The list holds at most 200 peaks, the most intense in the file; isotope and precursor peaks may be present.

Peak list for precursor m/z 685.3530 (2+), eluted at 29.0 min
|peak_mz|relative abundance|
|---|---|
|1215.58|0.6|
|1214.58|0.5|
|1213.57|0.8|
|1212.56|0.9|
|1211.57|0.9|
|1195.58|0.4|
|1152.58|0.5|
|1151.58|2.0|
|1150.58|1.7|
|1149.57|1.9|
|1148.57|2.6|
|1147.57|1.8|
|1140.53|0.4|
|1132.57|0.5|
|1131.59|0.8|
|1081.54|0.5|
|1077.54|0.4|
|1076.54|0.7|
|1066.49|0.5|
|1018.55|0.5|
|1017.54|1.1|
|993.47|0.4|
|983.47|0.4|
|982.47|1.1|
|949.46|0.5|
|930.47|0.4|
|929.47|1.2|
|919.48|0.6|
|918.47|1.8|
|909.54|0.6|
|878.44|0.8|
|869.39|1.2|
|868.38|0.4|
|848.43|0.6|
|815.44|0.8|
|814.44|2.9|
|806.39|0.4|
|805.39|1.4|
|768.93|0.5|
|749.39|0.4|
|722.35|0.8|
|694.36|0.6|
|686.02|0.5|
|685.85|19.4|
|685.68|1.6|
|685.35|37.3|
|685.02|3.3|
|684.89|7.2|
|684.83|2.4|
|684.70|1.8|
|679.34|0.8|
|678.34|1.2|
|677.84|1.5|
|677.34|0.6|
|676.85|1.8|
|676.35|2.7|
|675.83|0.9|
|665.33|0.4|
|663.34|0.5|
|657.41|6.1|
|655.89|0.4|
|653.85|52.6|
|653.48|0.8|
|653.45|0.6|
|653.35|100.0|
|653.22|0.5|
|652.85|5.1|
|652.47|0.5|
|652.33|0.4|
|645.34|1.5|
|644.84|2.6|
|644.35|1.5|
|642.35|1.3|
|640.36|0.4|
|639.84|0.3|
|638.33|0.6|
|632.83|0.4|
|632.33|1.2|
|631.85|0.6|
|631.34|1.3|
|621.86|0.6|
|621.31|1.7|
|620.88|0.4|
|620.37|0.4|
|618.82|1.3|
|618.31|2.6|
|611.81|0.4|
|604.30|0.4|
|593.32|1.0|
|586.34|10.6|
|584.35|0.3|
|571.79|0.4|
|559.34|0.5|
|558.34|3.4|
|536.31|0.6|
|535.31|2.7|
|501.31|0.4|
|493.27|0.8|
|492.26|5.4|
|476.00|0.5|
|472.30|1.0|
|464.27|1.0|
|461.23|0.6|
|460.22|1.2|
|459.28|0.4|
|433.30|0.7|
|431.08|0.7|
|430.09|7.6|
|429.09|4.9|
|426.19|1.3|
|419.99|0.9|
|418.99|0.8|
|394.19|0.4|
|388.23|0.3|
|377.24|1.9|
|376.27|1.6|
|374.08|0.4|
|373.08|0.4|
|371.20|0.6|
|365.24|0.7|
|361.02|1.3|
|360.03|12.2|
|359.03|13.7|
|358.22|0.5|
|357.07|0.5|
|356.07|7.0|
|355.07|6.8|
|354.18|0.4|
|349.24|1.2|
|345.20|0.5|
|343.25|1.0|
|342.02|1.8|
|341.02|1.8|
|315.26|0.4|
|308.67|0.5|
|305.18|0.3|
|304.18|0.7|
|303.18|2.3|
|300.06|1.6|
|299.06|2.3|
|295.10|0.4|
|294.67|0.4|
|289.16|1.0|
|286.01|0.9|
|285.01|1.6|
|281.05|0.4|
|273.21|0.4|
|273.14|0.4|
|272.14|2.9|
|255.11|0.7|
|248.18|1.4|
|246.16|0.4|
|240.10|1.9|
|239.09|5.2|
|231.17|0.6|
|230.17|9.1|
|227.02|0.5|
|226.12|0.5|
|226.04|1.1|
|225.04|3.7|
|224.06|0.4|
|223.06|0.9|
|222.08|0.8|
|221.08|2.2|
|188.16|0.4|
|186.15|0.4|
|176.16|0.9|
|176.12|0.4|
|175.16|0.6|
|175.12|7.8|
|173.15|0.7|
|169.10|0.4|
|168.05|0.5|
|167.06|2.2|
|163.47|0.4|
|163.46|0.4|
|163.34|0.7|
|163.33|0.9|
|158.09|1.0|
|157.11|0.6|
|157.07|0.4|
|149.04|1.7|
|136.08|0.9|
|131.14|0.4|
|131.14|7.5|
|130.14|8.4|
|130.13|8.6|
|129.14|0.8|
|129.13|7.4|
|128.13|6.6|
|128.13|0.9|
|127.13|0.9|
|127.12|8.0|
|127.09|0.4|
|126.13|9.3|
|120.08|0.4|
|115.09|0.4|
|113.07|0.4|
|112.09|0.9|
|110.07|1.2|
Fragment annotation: {"175.12": "y1", "289.16": "y2", "388.23": "y3", "501.31": "y4", "749.39": "y6", "878.44": "y7", "993.47": "y8", "377.24": "b1", "492.26": "b2", "621.31": "b3", "722.35": "b4", "869.39": "b5", "982.47": "b6", "1081.54": "b7", "1195.58": "b8", "157.11": "y1-H2O", "158.09": "y1-NH3", "272.14": "y2-NH3", "371.20": "y3-NH3", "584.35": "y5-CH4SO", "814.44": "y7-CH4SO", "929.47": "y8-CH4SO", "805.39": "b5-CH4SO", "918.47": "b6-CH4SO", "1017.54": "b7-CH4SO", "1131.59": "b8-CH4SO", "349.24": "a1", "464.27": "a2", "694.36": "a4", "653.35": "precursor-CH4SO^2", "676.35": "precursor-H2O^2", "685.35": "precursor^2", "112.09": "R-NH3 immonium", "120.08": "F immonium", "230.17": "cleaved tag", "126.13": "reporter", "127.12": "reporter", "127.13": "reporter", "128.13": "reporter", "128.13": "reporter", "129.13": "reporter", "129.14": "reporter", "130.13": "reporter", "130.14": "reporter", "131.14": "reporter", "131.14": "reporter", "176.12": "y1 isotope", "231.17": "cleaved tag isotope", "273.14": "y2-NH3 isotope", "493.27": "b2 isotope", "653.85": "precursor-CH4SO^2 isotope", "676.85": "precursor-H2O^2 isotope", "677.34": "precursor-H2O^2 2nd isotope", "685.85": "precursor^2 isotope", "806.39": "b5-CH4SO isotope", "815.44": "y7-CH4SO isotope", "919.48": "b6-CH4SO isotope", "930.47": "y8-CH4SO isotope", "983.47": "b6 isotope", "1018.55": "b7-CH4SO isotope"}
Call: (tmt)-FDETM(ox)LVNR, 0.90
Mods: a TMT 6/10/11-plex tag on the N-terminus and oxidation on M5
Elemental formula: C56[13C]4H97N14[15N]O19S
Theoretical neutral mass: 1368.6910 Da
Mass error: +0.3 ppm
Share of listed intensity explained: 61%
Order not fixed by the main ion series: none

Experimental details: The sample was sourced from Oceanidesulfovibrio marinus. Sample conditions: run type: fraction series; strain: CS1; material: cells. The digestion used trypsin. Fragmentation: HCD; instrument: Q Exactive Plus.